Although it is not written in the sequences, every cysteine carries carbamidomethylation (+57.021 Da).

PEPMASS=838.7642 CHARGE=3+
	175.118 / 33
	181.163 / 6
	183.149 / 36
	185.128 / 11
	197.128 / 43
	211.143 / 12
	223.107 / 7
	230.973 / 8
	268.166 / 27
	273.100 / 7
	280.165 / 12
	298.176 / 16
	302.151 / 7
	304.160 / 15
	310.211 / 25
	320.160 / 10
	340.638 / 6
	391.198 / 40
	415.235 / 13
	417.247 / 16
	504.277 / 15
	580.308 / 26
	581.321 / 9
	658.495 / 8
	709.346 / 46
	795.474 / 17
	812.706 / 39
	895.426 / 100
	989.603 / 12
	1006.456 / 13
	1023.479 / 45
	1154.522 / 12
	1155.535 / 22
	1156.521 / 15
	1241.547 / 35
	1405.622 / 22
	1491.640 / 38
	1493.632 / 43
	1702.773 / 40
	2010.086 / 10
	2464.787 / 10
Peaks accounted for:
ion	m/z
y1	175.118
LP-CO internal	183.149
b2	185.128
PV internal	197.128
LP internal	211.143
b3-H2O	268.166
PIS-H2O internal	280.165
PIS internal	298.176
y2	304.160
PVL internal	310.211
ATF internal	320.160
ATFA internal	391.198
b4-H2O	415.235
y3	417.247
b5	504.277
y4	580.308
y5	709.346
b8-H2O	795.474
y6	895.426
y7-NH3	1006.456
y7	1023.479
y8	1154.522
y9	1241.547
y11	1491.640
Proposed peptide: IATFAPVLPISYSMQWEYLER
ID confidence: secure
Formula: C119H176N26O32S | Monoisotopic mass: 2513.2665 Da | Mass error: +1.7 ppm | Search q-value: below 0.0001 | Organism: Sordaria macrospora | Precursor neutral mass: 2513.271 Da | Stretches of unproven order: I1-A2, T3-A5, P6-I10, S11-Y12

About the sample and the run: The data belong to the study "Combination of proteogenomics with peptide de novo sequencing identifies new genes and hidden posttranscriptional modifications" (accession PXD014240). Organism of origin: Sordaria macrospora. Sample details: strain: R19027 (wild type); genotype: wild type; genome: PRJNA391581; material: mycelium; time: 7 days; medium: BMM liquid medium; method: trypsin digestion, pH 8. The peptides result from digestion with trypsin.